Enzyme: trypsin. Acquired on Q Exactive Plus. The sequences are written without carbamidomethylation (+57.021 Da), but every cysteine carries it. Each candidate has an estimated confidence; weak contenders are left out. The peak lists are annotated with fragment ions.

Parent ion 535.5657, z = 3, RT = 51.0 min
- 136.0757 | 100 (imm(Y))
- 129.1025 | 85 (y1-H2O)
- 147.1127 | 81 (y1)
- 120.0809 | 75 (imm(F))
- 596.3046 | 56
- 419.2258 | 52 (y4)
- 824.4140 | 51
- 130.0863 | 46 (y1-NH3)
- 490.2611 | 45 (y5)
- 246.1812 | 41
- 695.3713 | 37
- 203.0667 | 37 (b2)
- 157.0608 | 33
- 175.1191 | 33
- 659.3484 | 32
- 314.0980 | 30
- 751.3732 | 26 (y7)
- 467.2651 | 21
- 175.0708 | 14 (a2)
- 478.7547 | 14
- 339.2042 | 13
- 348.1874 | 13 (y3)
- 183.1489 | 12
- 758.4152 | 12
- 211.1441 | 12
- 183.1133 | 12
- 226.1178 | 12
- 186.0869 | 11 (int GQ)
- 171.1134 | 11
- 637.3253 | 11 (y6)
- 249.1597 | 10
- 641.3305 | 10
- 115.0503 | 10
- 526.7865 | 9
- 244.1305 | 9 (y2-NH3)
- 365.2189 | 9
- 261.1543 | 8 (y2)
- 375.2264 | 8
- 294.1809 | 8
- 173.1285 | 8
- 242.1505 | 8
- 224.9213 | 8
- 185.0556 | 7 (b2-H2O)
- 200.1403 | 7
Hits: {"SDSSGQYENFAASNK": "confident"}
Modifications: none
Monoisotopic mass: 1603.6750 Da
Precursor error: +0.1 ppm
Matched intensity: 54%
Backbone bonds with an ion: 8 of 14
Observed mass: 1603.675 Da
Stretches of unproven order: S1-D2, S3-E8